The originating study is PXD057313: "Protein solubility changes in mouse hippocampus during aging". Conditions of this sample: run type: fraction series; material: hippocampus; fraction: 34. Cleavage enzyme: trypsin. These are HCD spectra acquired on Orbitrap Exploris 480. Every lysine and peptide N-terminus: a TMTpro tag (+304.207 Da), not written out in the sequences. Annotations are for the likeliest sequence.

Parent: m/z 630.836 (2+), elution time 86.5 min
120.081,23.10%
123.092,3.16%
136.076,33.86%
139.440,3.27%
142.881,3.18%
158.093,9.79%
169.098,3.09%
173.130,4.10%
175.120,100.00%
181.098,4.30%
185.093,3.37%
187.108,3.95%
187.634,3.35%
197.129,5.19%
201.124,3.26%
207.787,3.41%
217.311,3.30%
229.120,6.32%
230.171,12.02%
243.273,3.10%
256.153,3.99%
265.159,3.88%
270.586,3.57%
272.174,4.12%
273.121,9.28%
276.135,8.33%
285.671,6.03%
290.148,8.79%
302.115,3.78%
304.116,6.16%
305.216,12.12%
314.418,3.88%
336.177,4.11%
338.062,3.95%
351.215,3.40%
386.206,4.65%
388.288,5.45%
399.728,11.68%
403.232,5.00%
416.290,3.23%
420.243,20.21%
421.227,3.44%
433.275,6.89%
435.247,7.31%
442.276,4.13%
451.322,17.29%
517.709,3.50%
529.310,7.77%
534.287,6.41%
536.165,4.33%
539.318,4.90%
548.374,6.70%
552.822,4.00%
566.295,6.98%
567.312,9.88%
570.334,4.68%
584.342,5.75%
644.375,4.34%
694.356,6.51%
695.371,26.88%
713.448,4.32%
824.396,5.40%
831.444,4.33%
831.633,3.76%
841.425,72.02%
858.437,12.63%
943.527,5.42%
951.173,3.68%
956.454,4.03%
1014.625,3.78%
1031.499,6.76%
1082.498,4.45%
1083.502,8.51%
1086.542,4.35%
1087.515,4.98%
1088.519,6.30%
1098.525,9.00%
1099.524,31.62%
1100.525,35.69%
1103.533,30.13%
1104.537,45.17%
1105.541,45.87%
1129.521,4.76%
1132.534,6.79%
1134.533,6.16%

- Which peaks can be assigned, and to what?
  175.120 (y1+) | 290.148 (y2+) | 403.232 (y3+) | 566.295 (y4+) | 694.356 (y5+) | 841.425 (y6+) | 420.243 (b1+) | 567.312 (b2+) | 695.371 (b3+) | 858.437 (b4+) | 1086.542 (b6+) | 158.093 (y1-NH3+) | 273.121 (y2-NH3+) | 386.206 (y3-NH3+) | 824.396 (y6-NH3+) | 539.318 (a2+) | 201.124 (int ID-CO) | 229.120 (int ID) | 276.135 (int FQ) | 120.081 (imm. F) | 136.076 (imm. Y) | 305.216 (tag ion)

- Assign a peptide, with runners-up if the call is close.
  DFQYIDR
ID confidence: high, 99%

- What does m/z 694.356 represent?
  The peak at m/z 694.356 is assigned to y5+, which represents the last 5 residues (QYIDR), charge 1+.

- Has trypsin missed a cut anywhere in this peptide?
  It has none.

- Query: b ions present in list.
  b1, b2, b3, b4 and b6.